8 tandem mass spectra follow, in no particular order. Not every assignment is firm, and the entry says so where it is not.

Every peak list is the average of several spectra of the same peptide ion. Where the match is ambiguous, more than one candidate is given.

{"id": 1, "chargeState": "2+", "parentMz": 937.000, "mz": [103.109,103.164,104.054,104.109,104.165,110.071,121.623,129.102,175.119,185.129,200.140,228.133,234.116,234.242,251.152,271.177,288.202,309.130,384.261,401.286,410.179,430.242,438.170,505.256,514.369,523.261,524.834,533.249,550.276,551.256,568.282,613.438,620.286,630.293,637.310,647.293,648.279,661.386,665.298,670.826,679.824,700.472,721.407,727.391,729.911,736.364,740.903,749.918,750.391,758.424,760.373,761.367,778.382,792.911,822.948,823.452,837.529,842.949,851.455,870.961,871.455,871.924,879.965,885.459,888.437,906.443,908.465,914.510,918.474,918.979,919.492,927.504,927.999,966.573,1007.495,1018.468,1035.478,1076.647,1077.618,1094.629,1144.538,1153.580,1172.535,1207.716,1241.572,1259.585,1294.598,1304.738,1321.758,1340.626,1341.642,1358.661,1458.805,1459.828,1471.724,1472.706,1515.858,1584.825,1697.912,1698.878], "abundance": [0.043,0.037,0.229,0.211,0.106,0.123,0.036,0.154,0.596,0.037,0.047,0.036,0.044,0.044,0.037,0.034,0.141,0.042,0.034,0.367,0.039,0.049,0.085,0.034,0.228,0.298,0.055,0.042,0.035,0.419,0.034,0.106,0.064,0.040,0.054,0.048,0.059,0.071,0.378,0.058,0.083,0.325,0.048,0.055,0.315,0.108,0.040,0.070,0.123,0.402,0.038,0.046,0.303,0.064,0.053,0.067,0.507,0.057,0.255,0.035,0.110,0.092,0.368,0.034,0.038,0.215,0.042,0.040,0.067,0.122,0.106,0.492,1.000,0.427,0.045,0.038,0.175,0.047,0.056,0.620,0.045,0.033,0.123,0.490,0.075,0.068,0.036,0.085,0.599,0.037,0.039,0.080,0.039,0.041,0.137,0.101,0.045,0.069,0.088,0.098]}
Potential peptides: {"IGGEGHN[+0.9840]LQEHSVILIR": 0.98}
Explained peaks:
175.119,y1
288.202,y2
401.286,y3
514.369,y4
613.438,y5
700.472,y6
837.529,y7
966.573,y8
1094.629,y9
1207.716,y10
228.133,b3
551.256,b6
1472.706,b14
1698.878,b16
271.177,y2-17
384.261,y3-17
1304.738,y11-18
871.455,y16-18^2+
533.249,b6-18
648.279,b7-18
200.140,a3
523.261,a6
927.999,precursor-18^2+
110.071,immonium H

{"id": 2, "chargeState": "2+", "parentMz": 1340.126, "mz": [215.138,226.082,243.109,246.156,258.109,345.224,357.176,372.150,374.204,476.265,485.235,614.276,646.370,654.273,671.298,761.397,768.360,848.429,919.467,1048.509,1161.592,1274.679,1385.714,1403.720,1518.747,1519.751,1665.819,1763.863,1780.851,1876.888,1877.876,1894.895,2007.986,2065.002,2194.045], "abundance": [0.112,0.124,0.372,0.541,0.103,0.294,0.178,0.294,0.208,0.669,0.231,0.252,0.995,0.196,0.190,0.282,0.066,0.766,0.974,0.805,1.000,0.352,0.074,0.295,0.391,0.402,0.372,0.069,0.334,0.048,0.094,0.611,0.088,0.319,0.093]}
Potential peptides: {"IENQEGLN[+0.9840]N[+0.9840]FDEILEASDGIMVAR": 0.95}
Explained peaks:
246.156,y2
345.224,y3
476.265,y4
646.370,y6
761.397,y7
848.429,y8
919.467,y9
1048.509,y10
1161.592,y11
1274.679,y12
1403.720,y13
1518.747,y14
1665.819,y15
1780.851,y16
357.176,b3
485.235,b4
614.276,b5
671.298,b6
1385.714,y13-18
654.273,b6-17
215.138,a2
243.109,internal NQ
258.109,internal QE
372.150,internal ENQ
1519.751,y14 M+1

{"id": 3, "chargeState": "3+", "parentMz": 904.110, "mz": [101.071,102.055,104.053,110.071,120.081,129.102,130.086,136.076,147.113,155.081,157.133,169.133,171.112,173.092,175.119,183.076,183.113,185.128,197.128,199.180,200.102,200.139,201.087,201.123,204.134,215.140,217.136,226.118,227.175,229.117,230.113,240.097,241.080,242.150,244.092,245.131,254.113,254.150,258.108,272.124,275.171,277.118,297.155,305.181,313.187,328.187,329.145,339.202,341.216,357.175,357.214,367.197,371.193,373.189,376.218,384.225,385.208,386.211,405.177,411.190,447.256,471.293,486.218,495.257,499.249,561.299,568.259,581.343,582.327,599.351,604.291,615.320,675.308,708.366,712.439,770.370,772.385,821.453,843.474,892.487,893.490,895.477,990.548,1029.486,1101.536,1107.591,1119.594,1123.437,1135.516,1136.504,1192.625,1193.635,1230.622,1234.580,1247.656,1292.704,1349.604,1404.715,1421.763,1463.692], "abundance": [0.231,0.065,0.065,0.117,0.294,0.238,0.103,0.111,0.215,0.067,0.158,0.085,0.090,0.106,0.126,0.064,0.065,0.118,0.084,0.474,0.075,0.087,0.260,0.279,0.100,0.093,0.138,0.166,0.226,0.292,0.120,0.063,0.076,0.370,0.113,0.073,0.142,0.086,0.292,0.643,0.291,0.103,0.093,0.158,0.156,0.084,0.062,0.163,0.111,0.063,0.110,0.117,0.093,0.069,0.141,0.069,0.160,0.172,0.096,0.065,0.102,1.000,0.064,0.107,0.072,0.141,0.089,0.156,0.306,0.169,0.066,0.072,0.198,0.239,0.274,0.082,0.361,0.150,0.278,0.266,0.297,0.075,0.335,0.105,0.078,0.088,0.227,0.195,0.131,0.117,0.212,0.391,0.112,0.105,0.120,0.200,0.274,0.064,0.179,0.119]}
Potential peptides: {"IINGGEHADNN[+0.9840]VDIQEFMIQPVGAK": 0.35, "IIN[+0.9840]GGEHADNNVDIQEFMIQPVGAK": 0.35, "IINGGEHADN[+0.9840]NVDIQEFMIQPVGAK": 0.25, "IINGGEHADNNVDIQ[+0.9840]EFMIQPVGAK": 0.05}
These differ only in where the modification sits.
Explained peaks (first sequence):
147.113,y1
275.171,y3
471.293,y5
599.351,y6
712.439,y7
843.474,y8
990.548,y9
1119.594,y10
1247.656,y11
227.175,b2
341.216,b3
1136.504,b11
1463.692,b14
129.102,y1-18
130.086,y1-17
200.139,y2-18
201.123,y2-17
357.214,y4-17
582.327,y6-17
1230.622,y11-17
615.320,y11-18^2+
199.180,a2
244.092,internal GGE
254.150,internal PVG
328.187,internal VDI
329.145,internal NN[+0.9840]V
339.202,internal IQP
357.175,internal DIQ
371.193,internal IQE
373.189,internal MIQ
405.177,internal QEF
486.218,internal DIQE
101.071,immonium Q
102.055,immonium E
104.053,immonium M
110.071,immonium H
120.081,immonium F

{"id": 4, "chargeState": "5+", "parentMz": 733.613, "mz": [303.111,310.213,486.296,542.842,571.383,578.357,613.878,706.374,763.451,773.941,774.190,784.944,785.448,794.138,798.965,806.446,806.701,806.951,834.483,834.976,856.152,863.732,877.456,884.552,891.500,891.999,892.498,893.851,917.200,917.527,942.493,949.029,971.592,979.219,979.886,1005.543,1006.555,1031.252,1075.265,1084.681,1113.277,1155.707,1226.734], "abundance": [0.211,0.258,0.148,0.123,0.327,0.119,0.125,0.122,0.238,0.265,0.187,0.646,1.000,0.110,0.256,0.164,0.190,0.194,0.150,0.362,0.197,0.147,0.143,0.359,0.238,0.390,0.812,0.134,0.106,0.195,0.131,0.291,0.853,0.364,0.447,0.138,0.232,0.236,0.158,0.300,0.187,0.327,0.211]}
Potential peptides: {"ITLNMGVGEAIADKKLLDNAAADLAAISGQKPLITK": 0.90}
Explained peaks:
571.383,y5
884.552,y8
971.592,y9
486.296,y9^2+
1084.681,y10
542.842,y10^2+
1155.707,y11
578.357,y11^2+
1226.734,y12
613.878,y12^2+
763.451,y15^2+
798.965,y16^2+
834.483,y17^2+
891.500,y18^2+
949.029,y19^2+
1005.543,y20^2+
917.200,y27^3+
979.219,y29^3+
1031.252,y31^3+
310.213,b3-18
303.111,internal NMG
891.999,y18^2+ M+1
892.498,y18^2+ M+2
917.527,y27^3+ M+1

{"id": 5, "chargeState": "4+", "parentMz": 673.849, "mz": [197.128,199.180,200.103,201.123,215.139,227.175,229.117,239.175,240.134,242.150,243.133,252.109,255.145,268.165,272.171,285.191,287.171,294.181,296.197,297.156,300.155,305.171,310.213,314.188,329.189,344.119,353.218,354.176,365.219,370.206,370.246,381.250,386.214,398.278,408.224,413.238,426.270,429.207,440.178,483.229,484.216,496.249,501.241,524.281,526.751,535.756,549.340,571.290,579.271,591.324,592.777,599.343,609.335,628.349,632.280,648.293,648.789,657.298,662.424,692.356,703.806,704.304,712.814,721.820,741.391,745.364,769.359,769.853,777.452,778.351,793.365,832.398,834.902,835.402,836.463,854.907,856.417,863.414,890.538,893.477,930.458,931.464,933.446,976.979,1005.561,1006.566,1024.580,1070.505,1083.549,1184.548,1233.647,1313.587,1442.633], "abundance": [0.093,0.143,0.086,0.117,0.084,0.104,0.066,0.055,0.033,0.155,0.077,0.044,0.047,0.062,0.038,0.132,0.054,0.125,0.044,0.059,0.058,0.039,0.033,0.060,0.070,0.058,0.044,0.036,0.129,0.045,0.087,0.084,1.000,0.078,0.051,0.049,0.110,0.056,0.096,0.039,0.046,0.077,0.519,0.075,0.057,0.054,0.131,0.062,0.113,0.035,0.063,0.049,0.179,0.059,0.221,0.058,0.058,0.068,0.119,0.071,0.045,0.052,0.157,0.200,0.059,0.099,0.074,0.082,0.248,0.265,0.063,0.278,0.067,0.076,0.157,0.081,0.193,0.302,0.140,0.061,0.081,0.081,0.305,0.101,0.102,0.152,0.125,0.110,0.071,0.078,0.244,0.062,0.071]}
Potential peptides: {"IGAAIGSGIGGLGLIEENHTSLMN[+0.9840]GGPR": 0.99}
Explained peaks:
272.171,y2
329.189,y3
386.214,y4
501.241,y5
632.280,y6
745.364,y7
832.398,y8
933.446,y9
1070.505,y10
535.756,y10^2+
1184.548,y11
592.777,y11^2+
1313.587,y12
657.298,y12^2+
1442.633,y13
721.820,y13^2+
834.902,y15^2+
863.414,y16^2+
976.979,y19^2+
242.150,b3
426.270,b5
1024.580,b13
255.145,y2-17
484.216,y5-17
526.751,y10-18^2+
648.293,y12-18^2+
648.789,y12-17^2+
712.814,y13-18^2+
769.359,y14-18^2+
769.853,y14-17^2+
854.907,y16-17^2+
609.335,b8-18
836.463,b11-18
1006.566,b13-18
398.278,a5
199.180,internal LI-28
200.103,internal GAA
201.123,internal SL
215.139,internal IE-28
227.175,internal LI
243.133,internal IE
252.109,internal NH
413.238,internal GLIE
835.402,y15^2+ M+1

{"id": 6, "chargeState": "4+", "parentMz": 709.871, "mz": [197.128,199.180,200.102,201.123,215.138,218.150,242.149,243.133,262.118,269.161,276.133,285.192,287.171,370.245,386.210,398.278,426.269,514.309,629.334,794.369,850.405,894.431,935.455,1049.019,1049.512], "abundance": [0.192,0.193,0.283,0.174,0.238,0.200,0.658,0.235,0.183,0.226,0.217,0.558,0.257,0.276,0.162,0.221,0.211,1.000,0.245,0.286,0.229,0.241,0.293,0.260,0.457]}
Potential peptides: {"IGAAIGSGIGGLGLIEENHTSLM[+15.9949]N[+0.9840]GGPRK": 0.90}
Explained peaks:
514.309,y5
629.334,y6
850.405,y15^2+
935.455,y17^2+
1049.019,y20^2+
242.149,b3
426.269,b5
398.278,a5
200.102,internal GAA
1049.512,y20^2+ M+1

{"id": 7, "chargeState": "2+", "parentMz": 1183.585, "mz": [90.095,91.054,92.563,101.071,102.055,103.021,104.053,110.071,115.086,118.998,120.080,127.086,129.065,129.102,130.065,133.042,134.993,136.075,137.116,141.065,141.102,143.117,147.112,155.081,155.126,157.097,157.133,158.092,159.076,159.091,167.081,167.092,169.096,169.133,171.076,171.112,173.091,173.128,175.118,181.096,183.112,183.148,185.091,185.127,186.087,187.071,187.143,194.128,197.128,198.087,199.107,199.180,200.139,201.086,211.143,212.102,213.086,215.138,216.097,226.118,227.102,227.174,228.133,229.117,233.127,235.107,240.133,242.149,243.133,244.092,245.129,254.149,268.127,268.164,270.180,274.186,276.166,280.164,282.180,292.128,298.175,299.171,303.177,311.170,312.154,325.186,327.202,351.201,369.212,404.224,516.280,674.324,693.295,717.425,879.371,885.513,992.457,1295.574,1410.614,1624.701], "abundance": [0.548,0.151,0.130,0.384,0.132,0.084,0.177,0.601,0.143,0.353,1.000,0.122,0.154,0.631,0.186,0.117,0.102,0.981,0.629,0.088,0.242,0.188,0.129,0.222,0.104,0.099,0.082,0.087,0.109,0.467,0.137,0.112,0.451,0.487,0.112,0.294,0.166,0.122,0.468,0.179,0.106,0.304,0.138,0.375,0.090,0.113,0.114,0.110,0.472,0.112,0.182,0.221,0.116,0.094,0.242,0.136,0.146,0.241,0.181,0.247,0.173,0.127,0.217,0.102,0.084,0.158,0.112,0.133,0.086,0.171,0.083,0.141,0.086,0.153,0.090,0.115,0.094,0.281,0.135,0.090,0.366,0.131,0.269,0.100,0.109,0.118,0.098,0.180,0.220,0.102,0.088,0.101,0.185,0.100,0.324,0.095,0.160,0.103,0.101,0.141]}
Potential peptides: {"IIPVTAFSQNCSLIWC[+57.0215]EQTR": 0.90}
Explained peaks:
175.118,y1
276.166,y2
404.224,y3
693.295,y5
879.371,y6
992.457,y7
1295.574,y10
1624.701,y13
227.174,b2
158.092,y1-17
199.180,a2
101.071,immonium Q
102.055,immonium E
120.080,immonium F
133.042,immonium C(cam)
159.091,immonium W

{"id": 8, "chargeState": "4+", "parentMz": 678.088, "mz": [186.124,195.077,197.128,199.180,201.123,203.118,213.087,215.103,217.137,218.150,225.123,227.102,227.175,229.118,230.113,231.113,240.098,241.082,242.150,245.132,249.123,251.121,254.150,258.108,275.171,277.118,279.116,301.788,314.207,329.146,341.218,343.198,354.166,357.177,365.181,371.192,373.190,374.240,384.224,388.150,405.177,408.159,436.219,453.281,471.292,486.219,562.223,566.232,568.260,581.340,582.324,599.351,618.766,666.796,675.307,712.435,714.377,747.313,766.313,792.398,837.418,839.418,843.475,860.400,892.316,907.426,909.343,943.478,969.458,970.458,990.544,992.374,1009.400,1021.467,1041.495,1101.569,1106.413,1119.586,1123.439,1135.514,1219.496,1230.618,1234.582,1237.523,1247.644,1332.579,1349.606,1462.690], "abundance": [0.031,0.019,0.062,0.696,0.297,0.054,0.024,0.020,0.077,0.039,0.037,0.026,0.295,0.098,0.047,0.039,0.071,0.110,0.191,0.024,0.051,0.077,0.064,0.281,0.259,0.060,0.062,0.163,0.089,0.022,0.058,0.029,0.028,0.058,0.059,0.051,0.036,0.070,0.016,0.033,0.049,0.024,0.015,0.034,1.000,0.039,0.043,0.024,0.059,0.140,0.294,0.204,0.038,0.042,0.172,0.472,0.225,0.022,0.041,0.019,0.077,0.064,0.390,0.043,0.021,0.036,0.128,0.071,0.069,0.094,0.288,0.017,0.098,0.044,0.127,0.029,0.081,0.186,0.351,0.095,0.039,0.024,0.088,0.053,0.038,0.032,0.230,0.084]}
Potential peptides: {"IINGGEHADNNVDIQEFMIQPVGAK": 0.99}
Explained peaks:
218.150,y2
275.171,y3
374.240,y4
471.292,y5
599.351,y6
712.435,y7
843.475,y8
990.544,y9
1119.586,y10
1247.644,y11
227.175,b2
341.218,b3
792.398,b8
907.426,b9
1021.467,b10
1135.514,b11
568.260,b11^2+
1234.582,b12
1349.606,b13
675.307,b13^2+
1462.690,b14
860.400,b16^2+
201.123,y2-17
582.324,y6-17
1101.569,y10-18
1230.618,y11-17
1332.579,b13-17
666.796,b13-17^2+
199.180,a2
197.128,internal PV
215.103,internal VD
217.137,internal MI-28
229.118,internal DI
230.113,internal QE-28
240.098,internal QE-18
242.150,internal IQ
245.132,internal MI
249.123,internal EF-28
251.121,internal FM-28
254.150,internal PVG
258.108,internal QE
277.118,internal EF
279.116,internal FM
329.146,internal NVD
357.177,internal DIQ
371.192,internal IQE
373.190,internal MIQ
405.177,internal QEF
408.159,internal EFM
486.219,internal DIQE

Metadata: The sample comes from Escherichia coli. Method used for fragmentation: HCD.